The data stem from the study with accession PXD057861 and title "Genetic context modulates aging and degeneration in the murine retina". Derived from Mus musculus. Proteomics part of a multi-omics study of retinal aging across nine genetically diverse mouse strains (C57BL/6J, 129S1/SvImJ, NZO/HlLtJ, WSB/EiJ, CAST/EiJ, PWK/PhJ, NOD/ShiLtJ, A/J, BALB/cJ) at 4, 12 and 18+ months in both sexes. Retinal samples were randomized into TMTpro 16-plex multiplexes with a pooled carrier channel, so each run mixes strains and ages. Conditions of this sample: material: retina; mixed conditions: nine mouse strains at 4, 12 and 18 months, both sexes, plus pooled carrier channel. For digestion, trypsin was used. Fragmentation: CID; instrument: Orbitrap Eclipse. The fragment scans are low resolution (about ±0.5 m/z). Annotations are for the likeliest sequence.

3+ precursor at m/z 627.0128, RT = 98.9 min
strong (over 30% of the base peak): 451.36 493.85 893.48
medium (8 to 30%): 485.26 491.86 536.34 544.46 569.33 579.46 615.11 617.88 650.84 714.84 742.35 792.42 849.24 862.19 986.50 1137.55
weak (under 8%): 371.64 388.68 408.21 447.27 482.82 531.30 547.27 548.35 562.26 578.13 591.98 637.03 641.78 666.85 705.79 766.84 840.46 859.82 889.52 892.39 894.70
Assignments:
- y1 +K(tmtpro), 451.36
- y2 +Q, 579.46
- y3 +Y, 742.35
- y3++, 371.64
- y4 +F, 889.52
- y5 +P, 986.50
- y5++, 493.85
- y6++ +T, 544.46
- b4, 792.42
- b5 +T, 893.48
- b5++, 447.27
- b7 +PF, 1137.55
- b7++, 569.33
- b8++ +Y, 650.84
- b9++ +Q, 714.84
- y2-NH3, 562.26
- b8-H2O++, 641.78
- y5-NH3++ or y5-H2O++, 485.26
Best hit: (tmtpro)-VDSWTPFYQK(tmtpro)
Posterior probability: 99%
Mods: a TMTpro tag on the N-terminus and a TMTpro tag on K10
Elemental formula: C77[13C]14H133N15[15N]4O23
Error: -0.4 ppm
Matched intensity: 72%
Bonds covered: 6 of 9
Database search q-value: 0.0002
Measured neutral mass: 1878.017 Da